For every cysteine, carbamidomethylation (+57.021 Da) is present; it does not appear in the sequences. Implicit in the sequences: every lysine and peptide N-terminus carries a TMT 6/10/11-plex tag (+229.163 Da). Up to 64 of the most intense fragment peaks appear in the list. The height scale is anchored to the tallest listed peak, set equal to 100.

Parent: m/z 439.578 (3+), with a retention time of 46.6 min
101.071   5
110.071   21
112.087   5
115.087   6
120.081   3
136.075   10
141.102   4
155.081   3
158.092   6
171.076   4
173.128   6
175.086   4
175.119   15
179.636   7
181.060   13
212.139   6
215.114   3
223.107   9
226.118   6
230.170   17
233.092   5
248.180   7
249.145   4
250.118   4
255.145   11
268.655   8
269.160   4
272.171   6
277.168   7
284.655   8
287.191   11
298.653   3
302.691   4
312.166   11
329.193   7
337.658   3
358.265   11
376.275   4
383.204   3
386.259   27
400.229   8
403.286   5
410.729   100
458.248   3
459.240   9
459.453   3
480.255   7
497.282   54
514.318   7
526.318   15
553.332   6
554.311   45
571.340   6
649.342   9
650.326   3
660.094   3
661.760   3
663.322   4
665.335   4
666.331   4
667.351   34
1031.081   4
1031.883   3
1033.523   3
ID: GPPGPQGPAGPR - moderate, 65% or GPPGPQGAPGPR - very low, 5% or something else - very low, 30%
The order of two neighbouring residues is in doubt.
Observed mass: 1315.712 Da
Assignments, taking the likeliest candidate: immonium Q = 101.071, immonium R-17 = 112.087, y1-17 = 158.092, y1 = 175.119, int GPA = 226.118, tag ion = 230.170, y5^2 = 249.145, y2-17 = 255.145, y2 = 272.171, b1 = 287.191, y3-17 = 312.166, y3 = 329.193, y4-17 = 383.204, y4 = 400.229, y5-17 = 480.255, y5 = 497.282, y7-17 = 665.335

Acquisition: The sample comes from Mus musculus. The sample: material: primary lung fibroblasts; tmt channels: control, hypoosmotic, hyperosmotic, low temperature, high temperature (duplicates) mixed in one run. Peptides were produced with trypsin as the protease. The spectra come from Q Exactive, and fragmentation was by HCD.